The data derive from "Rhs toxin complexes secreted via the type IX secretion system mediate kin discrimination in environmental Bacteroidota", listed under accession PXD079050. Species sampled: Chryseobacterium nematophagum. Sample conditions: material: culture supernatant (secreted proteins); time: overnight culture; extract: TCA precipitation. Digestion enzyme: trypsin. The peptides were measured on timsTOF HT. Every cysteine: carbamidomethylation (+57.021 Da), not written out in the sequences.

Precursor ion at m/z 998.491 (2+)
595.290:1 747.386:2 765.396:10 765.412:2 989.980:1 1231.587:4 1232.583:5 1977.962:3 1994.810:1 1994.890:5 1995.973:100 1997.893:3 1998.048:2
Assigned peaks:
y11	1231.587
b5	595.290
b7 +GI	765.396
b7-H2O	747.386
prec-NH3²⁺	989.980
prec	1995.973
y11+i	1232.583
Rank 1: MKTYAGIPEENATLENSK
ID confidence: 0.60
Observed mass: 1994.967 Da